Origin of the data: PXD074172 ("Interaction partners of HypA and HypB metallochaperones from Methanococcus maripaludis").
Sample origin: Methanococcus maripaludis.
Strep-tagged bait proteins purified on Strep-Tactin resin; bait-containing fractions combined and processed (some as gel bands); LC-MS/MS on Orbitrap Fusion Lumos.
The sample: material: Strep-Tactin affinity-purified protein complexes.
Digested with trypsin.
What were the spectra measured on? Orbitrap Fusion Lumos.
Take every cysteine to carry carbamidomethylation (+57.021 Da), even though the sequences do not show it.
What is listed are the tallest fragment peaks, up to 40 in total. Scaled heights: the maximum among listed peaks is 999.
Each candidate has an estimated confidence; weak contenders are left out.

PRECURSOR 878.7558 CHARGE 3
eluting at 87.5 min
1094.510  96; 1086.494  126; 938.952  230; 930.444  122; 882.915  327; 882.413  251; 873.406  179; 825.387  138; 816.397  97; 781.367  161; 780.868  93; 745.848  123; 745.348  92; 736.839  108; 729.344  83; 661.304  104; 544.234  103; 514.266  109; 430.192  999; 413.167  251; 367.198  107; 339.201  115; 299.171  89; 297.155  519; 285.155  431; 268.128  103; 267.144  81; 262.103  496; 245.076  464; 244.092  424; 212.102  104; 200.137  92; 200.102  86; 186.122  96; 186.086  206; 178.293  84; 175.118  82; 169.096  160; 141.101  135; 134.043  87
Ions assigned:
134.043 → y(1)+
141.101 → int(PA-CO)
169.096 → int(PA)
186.086 → b(2)+
200.102 → int(AQ)
212.102 → int(NP)
244.092 → y(2)-H2O+
245.076 → y(2)-NH3+
262.103 → y(2)+
267.144 → b(3)-H2O+
268.128 → b(3)-NH3+
285.155 → b(3)+
297.155 → int(PAQ)
299.171 → int(ANI)
367.198 → b(4)-NH3+
413.167 → y(4)-NH3+
430.192 → y(4)+
514.266 → b(5)-NH3+
544.234 → y(5)+
661.304 → b(6)-NH3+
745.348 → b(13)-H2O++
745.848 → b(13)-NH3++
780.868 → b(14)-H2O++
781.367 → b(14)-NH3++
825.387 → b(15)++
873.406 → b(16)-H2O++
882.413 → b(16)++
882.915 → b(16)++ isotope
930.444 → y(17)++
938.952 → b(17)++
Sequence: QGVVFM[Oxidation]PFHFAETAANILTNPAQD (confidence 85%); anything else (confidence 15%)
Molecular formula: C119H176N30O36S; Theoretical neutral mass: 2633.2584 Da; Error: -4.9 ppm; Intensity explained: 87%; Cleavages seen: 10 of 23; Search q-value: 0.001; Protein: F420-dependent formate dehydrogenase 1 subunit alpha (fdhA1, Q6LXQ1); Residues: 633-656; Species: Methanococcus maripaludis; Neutral mass: 2633.246 Da; Termini: one end was not made by the enzyme